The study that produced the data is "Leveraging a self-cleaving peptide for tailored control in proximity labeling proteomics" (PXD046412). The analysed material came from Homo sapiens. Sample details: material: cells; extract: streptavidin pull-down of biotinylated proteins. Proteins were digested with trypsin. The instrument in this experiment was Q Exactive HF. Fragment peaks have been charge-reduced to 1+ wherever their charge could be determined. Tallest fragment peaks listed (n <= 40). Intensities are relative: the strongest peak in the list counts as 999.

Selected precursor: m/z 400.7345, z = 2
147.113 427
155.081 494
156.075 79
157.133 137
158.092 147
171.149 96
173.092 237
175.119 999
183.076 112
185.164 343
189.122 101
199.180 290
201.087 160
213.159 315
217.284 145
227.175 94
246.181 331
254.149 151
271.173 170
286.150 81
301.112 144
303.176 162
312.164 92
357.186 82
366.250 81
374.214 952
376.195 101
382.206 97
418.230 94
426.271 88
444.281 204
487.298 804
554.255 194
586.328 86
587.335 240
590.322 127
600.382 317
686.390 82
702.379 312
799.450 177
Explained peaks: 175.12 = y1; 374.21 = y3; 487.30 = y4; 600.38 = y5; 199.18 = LL-28 internal; 173.09 = a2; 303.18 = y2; 201.09 = b2; 158.09 = y1-17; 183.08 = b2-18; 227.18 = LL internal; 426.27 = LLAQ internal; 357.19 = y3-17; 286.15 = y2-17
Candidate sequences:
1. EALLAQR: 99%
PTMs: none
Calculated mass: 799.4552 Da
Precursor error: -0.9 ppm
Bond coverage: 5 of 6
From protein: A-kinase anchor protein 13 (AKAP13, Q12802)
Organism: Homo sapiens
Neutral mass: 799.454 Da
Order not shown by the fragments: E1-A2